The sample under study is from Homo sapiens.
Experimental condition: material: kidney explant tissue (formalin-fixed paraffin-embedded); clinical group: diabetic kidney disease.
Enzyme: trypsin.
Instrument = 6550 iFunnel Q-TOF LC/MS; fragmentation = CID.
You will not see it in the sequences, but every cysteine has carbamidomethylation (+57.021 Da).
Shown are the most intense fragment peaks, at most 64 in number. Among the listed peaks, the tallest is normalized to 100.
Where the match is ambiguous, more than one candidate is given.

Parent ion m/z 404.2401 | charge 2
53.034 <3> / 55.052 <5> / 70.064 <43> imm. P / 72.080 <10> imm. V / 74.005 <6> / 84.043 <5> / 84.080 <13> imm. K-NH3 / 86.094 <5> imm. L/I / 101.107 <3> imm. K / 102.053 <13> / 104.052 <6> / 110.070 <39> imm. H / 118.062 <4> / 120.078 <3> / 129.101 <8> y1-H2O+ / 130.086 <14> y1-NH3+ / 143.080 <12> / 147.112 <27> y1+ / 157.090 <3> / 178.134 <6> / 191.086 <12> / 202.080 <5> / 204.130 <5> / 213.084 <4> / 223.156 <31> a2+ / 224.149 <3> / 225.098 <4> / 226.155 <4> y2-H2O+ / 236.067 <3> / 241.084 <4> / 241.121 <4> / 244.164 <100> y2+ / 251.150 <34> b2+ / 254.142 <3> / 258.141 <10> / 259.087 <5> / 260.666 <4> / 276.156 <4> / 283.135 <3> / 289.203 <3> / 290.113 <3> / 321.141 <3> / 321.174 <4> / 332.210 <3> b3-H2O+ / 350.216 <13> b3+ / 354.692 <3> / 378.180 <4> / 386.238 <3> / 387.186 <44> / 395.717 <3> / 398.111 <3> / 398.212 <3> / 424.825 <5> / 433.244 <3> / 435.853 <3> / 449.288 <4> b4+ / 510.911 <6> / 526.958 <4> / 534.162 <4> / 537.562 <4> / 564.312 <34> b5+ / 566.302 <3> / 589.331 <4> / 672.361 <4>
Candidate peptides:
1. HIVVDPK, probability 98%
Theoretical neutral mass: 806.4650 Da; Mass error: +0.8 ppm; Matched intensity: 60%; Cleavages seen: 5 of 6; Protein's organism: Homo sapiens; Observed mass: 806.466 Da